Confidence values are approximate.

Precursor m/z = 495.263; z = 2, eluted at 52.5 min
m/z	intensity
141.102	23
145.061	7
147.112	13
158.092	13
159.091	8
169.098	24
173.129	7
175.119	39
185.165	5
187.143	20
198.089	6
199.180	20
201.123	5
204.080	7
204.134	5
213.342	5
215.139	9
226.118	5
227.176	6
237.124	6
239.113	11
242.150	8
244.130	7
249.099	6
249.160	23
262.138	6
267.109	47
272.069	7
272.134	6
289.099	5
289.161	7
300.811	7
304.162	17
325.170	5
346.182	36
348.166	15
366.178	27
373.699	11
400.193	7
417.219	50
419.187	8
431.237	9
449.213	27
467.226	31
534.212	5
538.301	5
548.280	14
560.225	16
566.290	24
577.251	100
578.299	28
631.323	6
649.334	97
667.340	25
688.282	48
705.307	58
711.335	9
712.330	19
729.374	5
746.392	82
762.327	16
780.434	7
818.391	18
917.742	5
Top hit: SGVPAFQQR
Reliability: very strong
Alternatives: none close
Mods: none
Matched intensity: 26%
Bonds covered: 6 of 8
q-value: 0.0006
Protein: Ubiquitin-like protein ISG15 (Isg15, D4A3X3)
Location: 36-44
Assignments: 145.06 -> b2+, 158.09 -> y1-NH3+, 175.12 -> y1+, 226.12 -> b3-H2O+, 244.13 -> b3+, 325.17 -> y5++, 373.70 -> y6++, 431.24 -> y3+, 578.30 -> y4+, 649.33 -> y5+, 729.37 -> y6-NH3+, 746.39 -> y6+
Another precursor seems to contribute: HEVTVTLQC[+57.0215]AGNR (3+), giving 267.11 -> b2+, 289.16 -> y2+, 346.18 -> y3+, 366.18 -> b3+, 417.22 -> y4+, 467.23 -> b4+, 566.29 -> b5+, 577.25 -> y5+, 667.34 -> b6+, 705.31 -> y6+, 818.39 -> y7+

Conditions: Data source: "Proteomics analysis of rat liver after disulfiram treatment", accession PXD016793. The sample was taken from Rattus norvegicus. Sample conditions: strain: Sprague-Dawley; material: liver; treatment: disulfiram; dose: 100 mg/kg body weight; medium: standard diet; time: 12 weeks. The enzyme used for digestion was trypsin. Setup: Q Exactive, HCD.